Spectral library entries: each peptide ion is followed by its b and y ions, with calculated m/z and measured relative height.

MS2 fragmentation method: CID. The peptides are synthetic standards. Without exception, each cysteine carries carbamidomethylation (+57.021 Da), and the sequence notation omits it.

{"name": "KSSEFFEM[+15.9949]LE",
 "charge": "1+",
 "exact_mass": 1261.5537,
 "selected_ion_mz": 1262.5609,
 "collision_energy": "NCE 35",
 "ms2": [[408.18,1,"y_3"],[432.21,2,"b_4"],[537.22,3,"y_4"],[579.28,8,"b_5"],[684.29,7,"y_5"],[726.35,23,"b_6"],[831.36,9,"y_6"],[855.39,56,"b_7"],[960.40,1,"y_7"],[1002.42,27,"b_8"],[1047.43,3,"y_8"],[1115.51,100,"b_9"],[1134.47,8,"y_9"]]}

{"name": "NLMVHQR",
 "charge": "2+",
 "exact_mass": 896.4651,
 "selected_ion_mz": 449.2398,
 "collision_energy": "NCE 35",
 "ms2": [[175.12,3,"y_1"],[228.13,23,"b_2"],[298.15,1,"b_5^2"],[303.18,20,"y_2"],[335.68,21,"y_5^2"],[359.17,34,"b_3"],[362.18,4,"b_6^2"],[392.22,23,"y_6^2"],[440.24,100,"y_3"],[458.24,6,"b_4"],[539.30,51,"y_4"],[595.30,13,"b_5"],[670.35,99,"y_5"],[723.36,6,"b_6"]]}

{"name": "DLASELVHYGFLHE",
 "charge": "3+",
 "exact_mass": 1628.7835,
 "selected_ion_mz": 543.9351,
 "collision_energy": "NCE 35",
 "ms2": [[229.12,15,"b_2"],[300.16,5,"b_3"],[387.19,1,"b_4"],[451.71,2,"y_7^2"],[501.25,5,"y_8^2"],[516.23,3,"b_5"],[557.79,4,"y_9^2"],[622.31,3,"y_10^2"],[629.31,1,"b_6"],[665.82,52,"y_11^2"],[701.34,100,"y_12^2"],[728.38,1,"b_7"],[741.87,2,"b_13^2"]]}

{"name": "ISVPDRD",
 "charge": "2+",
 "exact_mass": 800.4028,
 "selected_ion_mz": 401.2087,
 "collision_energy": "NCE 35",
 "ms2": [[134.04,7,"y_1"],[201.12,15,"b_2"],[251.62,3,"y_4^2"],[300.19,10,"b_3"],[301.15,15,"y_5^2"],[334.69,28,"b_6^2"],[344.67,2,"y_6^2"],[502.23,100,"y_4"],[601.29,30,"y_5"],[668.37,9,"b_6"],[688.33,7,"y_6"]]}

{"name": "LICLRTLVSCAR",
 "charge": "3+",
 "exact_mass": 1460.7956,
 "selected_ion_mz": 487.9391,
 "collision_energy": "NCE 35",
 "ms2": [[175.12,1,"y_1"],[227.18,6,"b_2"],[296.65,2,"y_5^2"],[379.22,2,"b_6^2"],[387.21,2,"b_3"],[435.77,8,"b_7^2"],[481.76,2,"y_8^2"],[493.22,5,"y_4"],[538.31,9,"y_9^2"],[592.29,13,"y_5"],[618.32,100,"y_10^2"],[674.86,6,"y_11^2"],[757.44,2,"b_6"]]}

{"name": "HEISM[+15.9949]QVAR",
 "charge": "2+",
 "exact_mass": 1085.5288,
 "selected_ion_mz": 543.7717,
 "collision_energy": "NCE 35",
 "ms2": [[175.12,4,"y_1"],[246.16,5,"y_2"],[267.11,47,"b_2"],[345.22,3,"y_3"],[380.19,16,"b_3"],[456.72,1,"b_8^2"],[467.22,1,"b_4"],[473.28,5,"y_4"],[475.24,3,"y_8^2"],[614.26,1,"b_5"],[620.32,4,"y_5"],[707.35,46,"y_6"],[742.32,3,"b_6"],[820.43,100,"y_7"],[841.39,7,"b_7"],[912.42,5,"b_8"],[949.48,31,"y_8"]]}

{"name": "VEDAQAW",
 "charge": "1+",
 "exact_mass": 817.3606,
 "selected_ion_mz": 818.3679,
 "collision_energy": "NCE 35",
 "ms2": [[344.15,4,"b_3"],[404.19,6,"y_3"],[415.18,10,"b_4"],[543.24,33,"b_5"],[590.26,5,"y_5"],[614.28,100,"b_6"]]}

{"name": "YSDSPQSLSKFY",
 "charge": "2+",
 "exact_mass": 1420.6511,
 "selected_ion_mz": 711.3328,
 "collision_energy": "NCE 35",
 "ms2": [[251.10,6,"b_2"],[329.15,32,"y_2"],[366.13,6,"b_3"],[453.16,16,"b_4"],[457.24,17,"y_3"],[485.26,7,"y_8^2"],[528.77,1,"y_9^2"],[544.28,41,"y_4"],[547.26,5,"b_10^2"],[550.21,1,"b_5"],[586.29,4,"y_10^2"],[620.80,100,"b_11^2"],[629.80,7,"y_11^2"],[657.36,10,"y_5"],[678.27,18,"b_6"],[744.39,22,"y_6"],[765.30,4,"b_7"],[872.45,2,"y_7"],[878.39,24,"b_8"],[965.42,13,"b_9"],[969.50,36,"y_8"],[1056.54,18,"y_9"],[1093.52,36,"b_10"],[1171.56,15,"y_10"],[1240.58,14,"b_11"],[1258.59,4,"y_11"]]}

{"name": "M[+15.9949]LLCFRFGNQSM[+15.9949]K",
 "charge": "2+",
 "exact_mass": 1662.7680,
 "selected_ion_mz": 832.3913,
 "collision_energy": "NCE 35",
 "ms2": [[261.13,14,"b_2"],[374.21,43,"b_3"],[381.18,29,"y_3"],[492.74,14,"b_7^2"],[623.28,29,"y_5"],[645.79,29,"y_10^2"],[680.30,43,"y_6"],[681.31,29,"b_5"],[702.33,71,"y_11^2"],[758.87,29,"y_12^2"],[759.34,100,"b_12^2"],[837.41,29,"b_6"],[983.47,29,"y_8"],[984.48,57,"b_7"],[1041.50,29,"b_8"],[1130.54,29,"y_9"],[1155.54,43,"b_9"],[1283.60,71,"b_10"],[1290.57,43,"y_10"],[1370.63,43,"b_11"],[1403.66,29,"y_11"]]}

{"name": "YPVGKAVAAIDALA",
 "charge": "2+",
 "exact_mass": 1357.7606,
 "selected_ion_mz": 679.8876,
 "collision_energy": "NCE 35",
 "ms2": [[203.14,2,"y_2"],[261.12,2,"b_2"],[274.18,5,"y_3"],[360.19,5,"b_3"],[389.20,4,"y_4"],[429.25,2,"b_9^2"],[485.79,4,"b_10^2"],[500.30,3,"y_11^2"],[502.29,4,"y_5"],[543.30,17,"b_11^2"],[545.31,8,"b_5"],[573.32,5,"y_6"],[578.82,100,"b_12^2"],[598.36,6,"y_13^2"],[616.35,7,"b_6"],[635.36,97,"b_13^2"],[644.36,21,"y_7"],[715.41,16,"b_7"],[743.43,2,"y_8"],[786.45,14,"b_8"],[814.47,2,"y_9"],[857.49,13,"b_9"],[942.56,1,"y_10"],[970.57,26,"b_10"],[999.58,7,"y_11"],[1085.60,11,"b_11"],[1098.65,3,"y_12"],[1156.64,33,"b_12"]]}